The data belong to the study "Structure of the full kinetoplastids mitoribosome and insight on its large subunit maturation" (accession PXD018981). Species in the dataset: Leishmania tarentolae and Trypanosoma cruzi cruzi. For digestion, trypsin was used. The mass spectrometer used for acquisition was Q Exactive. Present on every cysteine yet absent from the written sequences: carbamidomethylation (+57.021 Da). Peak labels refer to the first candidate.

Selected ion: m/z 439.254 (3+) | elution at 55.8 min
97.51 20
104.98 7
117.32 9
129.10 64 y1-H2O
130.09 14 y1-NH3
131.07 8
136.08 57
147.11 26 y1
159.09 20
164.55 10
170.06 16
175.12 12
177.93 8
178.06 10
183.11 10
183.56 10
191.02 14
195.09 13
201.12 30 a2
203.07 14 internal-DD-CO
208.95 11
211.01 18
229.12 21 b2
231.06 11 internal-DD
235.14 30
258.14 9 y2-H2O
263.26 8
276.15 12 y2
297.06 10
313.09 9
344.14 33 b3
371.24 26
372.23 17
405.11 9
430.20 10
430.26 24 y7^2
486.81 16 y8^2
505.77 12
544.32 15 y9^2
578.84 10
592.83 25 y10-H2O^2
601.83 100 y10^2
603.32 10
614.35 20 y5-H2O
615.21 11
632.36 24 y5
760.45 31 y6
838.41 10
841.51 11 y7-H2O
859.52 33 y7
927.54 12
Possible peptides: {"IDDIVKDKIEK": "99%"}
Mods: none
Chemical formula: C58H102N14O20
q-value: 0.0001
Observed mass: 1314.740 Da